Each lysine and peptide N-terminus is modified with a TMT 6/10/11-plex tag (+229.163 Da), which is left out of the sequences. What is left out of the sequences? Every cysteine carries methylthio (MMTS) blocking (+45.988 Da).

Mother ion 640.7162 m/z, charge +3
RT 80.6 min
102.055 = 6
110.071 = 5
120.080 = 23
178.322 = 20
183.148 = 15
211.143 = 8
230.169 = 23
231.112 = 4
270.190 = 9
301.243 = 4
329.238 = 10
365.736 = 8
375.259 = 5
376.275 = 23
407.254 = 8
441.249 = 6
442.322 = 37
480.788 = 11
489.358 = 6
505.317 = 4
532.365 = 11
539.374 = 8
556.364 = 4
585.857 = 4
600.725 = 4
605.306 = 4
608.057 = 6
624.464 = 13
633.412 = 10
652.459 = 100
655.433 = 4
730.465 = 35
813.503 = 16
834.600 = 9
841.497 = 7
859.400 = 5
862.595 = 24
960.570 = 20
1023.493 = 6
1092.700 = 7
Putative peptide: VLPLPIFT(ph)PTKVG
Estimated probability: 0.99
Competing matches: none close
Explained intensity: 78%
Cleavages seen: 8 of 12
Neutral mass: 1919.127 Da
Cleavage: one end was not made by the enzyme
Order not shown by the fragments: P5-I6, F7-T8, K11-G13
Annotated peaks:
102.055 = 6 = unassigned
110.071 = 5 = unassigned
120.080 = 23 = imm F
178.322 = 20 = unassigned
183.148 = 15 = LP-CO internal
211.143 = 8 = LP internal
230.169 = 23 = whole tag
231.112 = 4 = unassigned
270.190 = 9 = unassigned
301.243 = 4 = a1
329.238 = 10 = b1
365.736 = 8 = y5 2+
375.259 = 5 = unassigned
376.275 = 23 = unassigned
407.254 = 8 = y6-H3PO4 2+
441.249 = 6 = unassigned
442.322 = 37 = b2
480.788 = 11 = y7-H3PO4 2+
489.358 = 6 = unassigned
505.317 = 4 = unassigned
532.365 = 11 = y3
539.374 = 8 = b3
556.364 = 4 = PTK internal
585.857 = 4 = y9-H3PO4 2+
600.725 = 4 = unassigned
605.306 = 4 = unassigned
608.057 = 6 = precursor-H3PO4 3+
624.464 = 13 = a4
633.412 = 10 = y4
652.459 = 100 = b4
655.433 = 4 = PTKV internal
730.465 = 35 = y5
813.503 = 16 = y6-H3PO4
834.600 = 9 = a6
841.497 = 7 = unassigned
859.400 = 5 = unassigned
862.595 = 24 = b6
960.570 = 20 = y7-H3PO4
1023.493 = 6 = unassigned
1092.700 = 7 = b8-H3PO4

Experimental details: Source organism: Mus musculus. Conditions of this sample: strain: C57BL/6J; material: quadriceps muscle; extract: TiO2 phosphopeptide enrichment (acetyl-lysine flow-through); sex: female; mixed groups: young, aged, aged + Corylin, pooled reference. The digesting enzyme was trypsin. Data acquired on Orbitrap Fusion Lumos.